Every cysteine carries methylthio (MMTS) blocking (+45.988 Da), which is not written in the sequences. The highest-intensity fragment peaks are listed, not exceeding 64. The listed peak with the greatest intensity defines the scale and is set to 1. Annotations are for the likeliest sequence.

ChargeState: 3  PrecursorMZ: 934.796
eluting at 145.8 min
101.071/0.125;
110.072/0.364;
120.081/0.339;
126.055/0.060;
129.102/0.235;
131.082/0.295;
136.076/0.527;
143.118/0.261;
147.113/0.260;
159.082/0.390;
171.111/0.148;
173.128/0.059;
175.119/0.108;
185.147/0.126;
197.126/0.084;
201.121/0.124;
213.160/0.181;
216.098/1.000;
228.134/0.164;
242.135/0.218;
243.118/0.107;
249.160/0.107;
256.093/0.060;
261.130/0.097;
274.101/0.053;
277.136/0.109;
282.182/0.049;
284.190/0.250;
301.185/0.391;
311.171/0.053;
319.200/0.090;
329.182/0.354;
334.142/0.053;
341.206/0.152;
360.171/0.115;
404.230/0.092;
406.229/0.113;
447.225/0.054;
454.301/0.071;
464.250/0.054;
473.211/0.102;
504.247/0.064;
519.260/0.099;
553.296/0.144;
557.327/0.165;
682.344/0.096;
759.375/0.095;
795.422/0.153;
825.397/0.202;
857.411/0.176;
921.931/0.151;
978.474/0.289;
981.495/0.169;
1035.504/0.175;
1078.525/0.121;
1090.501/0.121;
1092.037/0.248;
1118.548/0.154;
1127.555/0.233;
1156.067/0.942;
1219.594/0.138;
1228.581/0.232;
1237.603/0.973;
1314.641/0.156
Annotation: 147.11 y1+ +K; 319.20 y3+ +AT; 406.23 y4+ +S; 553.30 y5+ +F; 682.34 y6+ +E; 795.42 y7+ +L; 981.50 y8+ +W; 1118.55 y9+ +H; 857.41 y14++; 921.93 y15++ +E; 978.47 y16++ +L; 1092.04 y18++ +NL; 1127.56 y19++ +A; 1156.07 y20++ +G; 1237.60 y21++ +Y; 216.10 b3+ +SAG; 329.18 b4+ +L; 129.10 y1-H2O+; 301.19 y3-H2O+; 1228.58 y21-H2O++; 311.17 b4-H2O+; 131.08 a2+; 143.12 internal GL-CO; 171.11 internal GL; 228.13 internal NL; 110.07 immonium H; 120.08 immonium F; 136.08 immonium Y
Suggested sequence: SAGLYGANLLEHTEIDHWLEFSATK
Chance of being right: 0.99
PTMs: none
Formula: C127H188N32O40
Intensity explained: 66%
Precursor neutral mass: 2801.366 Da
Specificity: one end was not made by the enzyme
Order taken from the database: S1-G3, N8-L9, H12-D16, A23-T24

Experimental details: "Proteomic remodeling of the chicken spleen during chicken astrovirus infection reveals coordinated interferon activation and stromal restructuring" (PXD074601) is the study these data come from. organism=Gallus gallus. The proteins underwent trypsin digestion. Run on Q Exactive.